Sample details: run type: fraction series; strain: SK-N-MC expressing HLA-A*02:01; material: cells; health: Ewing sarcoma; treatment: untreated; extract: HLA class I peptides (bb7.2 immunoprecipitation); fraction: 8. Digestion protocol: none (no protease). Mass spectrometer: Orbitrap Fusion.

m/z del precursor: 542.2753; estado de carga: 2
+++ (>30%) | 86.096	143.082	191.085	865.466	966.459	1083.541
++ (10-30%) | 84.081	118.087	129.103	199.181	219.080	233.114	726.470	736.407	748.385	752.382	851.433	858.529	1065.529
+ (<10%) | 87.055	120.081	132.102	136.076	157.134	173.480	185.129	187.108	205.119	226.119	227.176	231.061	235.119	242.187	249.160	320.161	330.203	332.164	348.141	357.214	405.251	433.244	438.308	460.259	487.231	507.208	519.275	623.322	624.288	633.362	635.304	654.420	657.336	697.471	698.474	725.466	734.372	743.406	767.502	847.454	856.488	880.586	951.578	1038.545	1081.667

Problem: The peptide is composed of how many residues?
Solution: Length: 9 residues.

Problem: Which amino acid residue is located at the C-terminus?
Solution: It is valine (V).

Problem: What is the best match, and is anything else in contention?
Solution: SMLKYLDDV, near certain, 99%

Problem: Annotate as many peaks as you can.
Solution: parent (1083.541); y7 (865.466); b8 (966.459); imm. L/I (86.096); a2 (191.085); b2 (219.080); y6 (752.382); b7 (851.433); b6 (736.407); y1 (118.087); imm. K-NH3 (84.081); y2 (233.114); y7-H2O (847.454); imm. Y (136.076); internal LK (242.187); y5 (624.288); internal LKY (405.251); b3 (332.164); b5 (623.322); internal DD (231.061); y3 (348.141); b4 (460.259); y6-H2O (734.372); internal YLDD (507.208)